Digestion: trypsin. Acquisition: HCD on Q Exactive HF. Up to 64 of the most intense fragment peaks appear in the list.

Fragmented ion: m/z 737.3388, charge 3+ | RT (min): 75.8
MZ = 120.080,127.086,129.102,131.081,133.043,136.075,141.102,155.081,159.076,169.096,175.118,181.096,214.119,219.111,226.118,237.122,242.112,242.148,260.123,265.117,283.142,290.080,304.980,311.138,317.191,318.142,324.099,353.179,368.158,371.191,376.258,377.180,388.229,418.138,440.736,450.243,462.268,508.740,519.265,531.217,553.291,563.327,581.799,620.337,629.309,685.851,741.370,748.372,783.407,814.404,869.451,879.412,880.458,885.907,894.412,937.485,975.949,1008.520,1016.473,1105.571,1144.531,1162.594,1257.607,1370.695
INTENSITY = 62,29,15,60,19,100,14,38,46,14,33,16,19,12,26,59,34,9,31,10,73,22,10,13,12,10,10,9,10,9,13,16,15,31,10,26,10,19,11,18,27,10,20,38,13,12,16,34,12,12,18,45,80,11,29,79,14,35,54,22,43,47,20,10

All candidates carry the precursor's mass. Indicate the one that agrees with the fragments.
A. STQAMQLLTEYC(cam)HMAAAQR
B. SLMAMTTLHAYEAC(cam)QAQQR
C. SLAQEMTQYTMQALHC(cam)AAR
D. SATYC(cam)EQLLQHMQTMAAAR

The answer is SATYC(cam)EQLLQHMQTMAAAR, option D.

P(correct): 0.99
Peak labels:
131.081	a2
133.043	Imm-C(cam)
136.075	Imm-Y
159.076	b2
175.118	y1
214.119	int AAA
242.112	b3-H2O
260.123	b3
317.191	y3
353.179	int EQL-H2O
371.191	int EQL
388.229	y4
418.138	int C(cam)EQ
508.740	y9++
519.265	y5
531.217	int C(cam)EQL
629.309	y11++
685.851	y12++
741.370	y13-NH3++
748.372	y7
814.404	y14++
879.412	y8
885.907	y15-NH3++
894.412	y15++
975.949	y16++
1016.473	y9
1144.531	y10
1257.607	y11
1370.695	y12
Likely interfering peptide: FYGPAGPYGIFAGR (2+, m/z 736.87): b2 311.138, b3 368.158, y4 450.243, y5 563.327, y7 783.407, y8 880.458, y9 937.485, y10 1008.520, y11 1105.571, y12 1162.594